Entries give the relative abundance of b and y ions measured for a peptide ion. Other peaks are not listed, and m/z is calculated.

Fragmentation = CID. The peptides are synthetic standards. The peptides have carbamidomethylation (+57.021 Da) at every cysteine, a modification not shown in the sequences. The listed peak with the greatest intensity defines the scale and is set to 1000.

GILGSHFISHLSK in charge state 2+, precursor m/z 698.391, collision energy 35
234.145,100 [y2];
284.197,20 [b3];
341.218,10 [b4];
347.229,100 [y3];
428.250,30 [b5];
484.288,190 [y4];
525.280,200 [b10²⁺];
528.285,90 [y9²⁺];
556.796,380 [y10²⁺];
565.309,160 [b6];
571.320,360 [y5];
581.822,250 [b11²⁺];
613.338,1000 [y11²⁺];
625.338,510 [b12²⁺];
669.880,30 [y12²⁺];
684.404,310 [y6];
712.378,170 [b7];
825.462,330 [b8];
831.472,430 [y7];
912.494,130 [b9];
968.531,280 [y8];
1049.553,160 [b10];
1055.563,120 [y9];
1112.585,300 [y10];
1162.637,370 [b11];
1225.669,80 [y11];
1249.669,70 [b12]

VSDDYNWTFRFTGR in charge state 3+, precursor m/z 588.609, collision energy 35
187.108,40 [b2];
302.135,20 [b3];
318.682,10 [y5²⁺];
392.217,30 [y6²⁺];
417.162,30 [b4];
442.741,40 [y7²⁺];
535.780,50 [y8²⁺];
580.225,20 [b5];
592.802,10 [y9²⁺];
674.333,160 [y10²⁺];
731.847,460 [y11²⁺];
789.360,1000 [y12²⁺];
832.876,580 [y13²⁺]

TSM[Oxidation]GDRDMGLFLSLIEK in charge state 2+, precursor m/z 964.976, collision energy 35
389.239,200 [y3];
502.324,200 [y4];
589.356,600 [y5];
702.440,400 [y6];
711.395,1000 [y12²⁺];
714.318,400 [b13²⁺];
779.299,400 [b7];
797.419,200 [y14²⁺];
849.508,600 [y7];
870.937,200 [y15²⁺];
891.924,600 [b16²⁺];
910.339,600 [b8];
1019.614,200 [y9];
1080.445,600 [b10];
1150.654,600 [y10];
1227.513,400 [b11];
1340.597,800 [b12];
1427.629,400 [b13];
1540.713,400 [b14];
1653.797,600 [b15];
1782.840,400 [b16]

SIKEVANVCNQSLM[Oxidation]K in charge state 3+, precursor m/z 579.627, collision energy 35
201.123,137 [b2];
204.120,55 [y3²⁺];
229.634,68 [b4²⁺];
279.168,41 [b5²⁺];
294.148,288 [y2];
311.665,137 [y5²⁺];
314.687,82 [b6²⁺];
329.218,14 [b3];
368.687,205 [y6²⁺];
371.708,137 [b7²⁺];
407.232,671 [y3];
421.243,726 [b8²⁺];
448.702,863 [y7²⁺];
458.261,68 [b4];
494.264,822 [y4];
498.236,1000 [y8²⁺];
501.258,562 [b9²⁺];
555.258,288 [y9²⁺];
557.329,315 [b5];
558.279,822 [b10²⁺];
590.776,82 [y10²⁺];
622.323,1000 [y5];
628.366,301 [b6];
640.310,55 [y11²⁺];
665.825,110 [b12²⁺];
704.832,82 [y12²⁺];
722.367,178 [b13²⁺];
736.366,835 [y6];
742.409,794 [b7];
768.879,370 [y13²⁺];
795.884,452 [b14²⁺];
825.421,192 [y14²⁺];
841.478,575 [b8];
896.396,986 [y7];
995.465,82 [y8];
1001.508,192 [b9]

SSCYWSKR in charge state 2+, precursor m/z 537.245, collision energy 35
175.119,190 [y1];
288.666,10 [y4²⁺];
303.214,90 [y2];
335.102,140 [b3];
370.198,30 [y5²⁺];
390.246,480 [y3];
450.213,1000 [y6²⁺];
493.729,390 [y7²⁺];
498.165,120 [b4];
576.325,870 [y4];
684.245,80 [b5];
739.389,830 [y5];
771.277,50 [b6];
899.419,320 [y6]

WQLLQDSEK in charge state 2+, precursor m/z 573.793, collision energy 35
315.145,329 [b2];
363.187,79 [y3];
428.229,132 [b3];
478.214,66 [y4];
541.313,53 [b4];
606.273,118 [y5];
669.372,13 [b5];
719.357,342 [y6];
784.399,39 [b6];
832.441,1000 [y7];
960.500,53 [y8];
1000.473,26 [b8]

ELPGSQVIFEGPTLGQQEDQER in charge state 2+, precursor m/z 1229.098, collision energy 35
432.220,20 [y3];
547.247,20 [y4];
676.290,30 [y5];
711.367,40 [b7];
804.348,40 [y6];
824.451,60 [b8];
932.407,20 [y7];
971.520,50 [b9];
987.482,20 [y17²⁺];
989.428,290 [y8];
1100.562,170 [b10];
1102.512,60 [y9];
1108.035,1000 [y20²⁺];
1157.584,50 [b11];
1203.560,10 [y10];
1300.613,150 [y11];
1355.684,10 [b13];
1357.634,390 [y12];
1468.768,90 [b14];
1486.677,130 [y13];
1633.745,240 [y14];
1746.829,80 [y15];
1845.898,30 [y16]

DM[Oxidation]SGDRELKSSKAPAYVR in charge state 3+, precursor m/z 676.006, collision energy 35
303.174,57 [y5²⁺];
402.740,57 [y7²⁺];
437.251,29 [y3];
489.772,143 [y9²⁺];
508.288,29 [y4];
522.150,29 [b5];
553.819,57 [y10²⁺];
568.256,86 [b10²⁺];
605.341,1000 [y5];
610.362,171 [y11²⁺];
611.772,57 [b11²⁺];
676.378,29 [y6];
711.338,343 [b13²⁺];
752.933,257 [y13²⁺];
804.473,143 [y7];
807.294,143 [b7];
838.958,57 [y15²⁺];
882.474,171 [y16²⁺];
891.505,200 [y8];
920.378,171 [b8];
926.449,114 [b17²⁺];
978.537,200 [y9];
1048.473,143 [b9]

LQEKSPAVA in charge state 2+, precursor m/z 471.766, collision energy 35
189.123,40 [y2];
242.150,140 [b2];
357.213,20 [y4];
371.193,40 [b3];
377.708,30 [b7²⁺];
415.224,30 [y8²⁺];
427.243,1000 [b8²⁺];
444.245,10 [y5];
572.340,30 [y6];
586.320,30 [b5];
683.372,10 [b6];
701.383,320 [y7];
754.409,160 [b7];
853.478,30 [b8]

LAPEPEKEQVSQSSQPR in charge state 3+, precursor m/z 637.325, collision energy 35
272.172,200 [y2];
487.262,200 [y4];
561.295,100 [b10²⁺];
574.294,200 [y5];
604.812,100 [b11²⁺];
668.841,200 [b12²⁺];
712.357,200 [b13²⁺];
750.376,1000 [y13²⁺];
789.385,200 [y7];
819.902,700 [b15²⁺];
863.424,1000 [y15²⁺]

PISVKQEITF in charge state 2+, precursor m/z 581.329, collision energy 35
166.086,52 [y1];
211.144,186 [b2];
267.134,587 [y2];
298.176,72 [b3];
380.218,52 [y3];
383.211,41 [y6²⁺];
391.724,82 [b7²⁺];
397.245,82 [b4];
448.266,392 [b8²⁺];
476.261,165 [y8²⁺];
498.790,1000 [b9²⁺];
509.261,31 [y4];
525.340,52 [b5];
532.803,31 [y9²⁺];
637.319,41 [y5];
653.398,41 [b6];
765.414,155 [y6];
782.441,237 [b7];
864.483,62 [y7];
895.525,1000 [b8];
951.515,732 [y8];
996.572,155 [b9];
1064.599,31 [y9]

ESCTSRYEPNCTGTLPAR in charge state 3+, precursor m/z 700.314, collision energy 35
228.650,20 [y4²⁺];
343.209,300 [y3];
358.208,30 [y7²⁺];
361.150,10 [b6²⁺];
377.113,20 [b3];
438.224,60 [y8²⁺];
442.682,40 [b7²⁺];
456.293,190 [y4];
478.160,30 [b4];
495.245,250 [y9²⁺];
507.203,150 [b8²⁺];
543.772,1000 [y10²⁺];
555.730,50 [b9²⁺];
557.341,140 [y5];
565.192,30 [b5];
608.293,510 [y11²⁺];
612.751,80 [b10²⁺];
614.362,370 [y6];
689.825,120 [y12²⁺];
692.766,170 [b11²⁺];
715.410,220 [y7];
721.293,80 [b6];
743.290,170 [b12²⁺];
767.875,50 [y13²⁺];
771.801,110 [b13²⁺];
811.391,50 [y14²⁺];
822.325,120 [b14²⁺];
861.915,120 [y15²⁺];
875.440,100 [y8];
878.867,390 [b15²⁺];
884.357,100 [b7];
927.393,50 [b16²⁺];
941.930,40 [y16²⁺];
962.912,20 [b17²⁺];
985.446,40 [y17²⁺];
989.483,30 [y9];
1013.399,540 [b8];
1086.536,280 [y10];
1215.579,20 [y11];
1224.495,20 [b10]

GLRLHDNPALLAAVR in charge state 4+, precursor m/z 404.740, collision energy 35
173.116,20 [y3²⁺];
175.119,20 [y1];
208.634,150 [y4²⁺];
265.176,200 [y5²⁺];
274.187,160 [y2];
289.182,30 [b5²⁺];
301.831,10 [b8³⁺];
321.719,40 [y6²⁺];
325.510,70 [b9³⁺];
345.224,410 [y3];
346.696,50 [b6²⁺];
363.205,110 [b10³⁺];
416.262,600 [y4];
424.579,370 [b12³⁺];
448.258,90 [b13³⁺];
452.243,20 [b8²⁺];
481.281,10 [b14³⁺];
487.762,300 [b9²⁺];
529.346,130 [y5];
544.304,1000 [b10²⁺];
600.846,410 [b11²⁺];
636.365,90 [b12²⁺];
642.430,40 [y6];
671.883,10 [b13²⁺]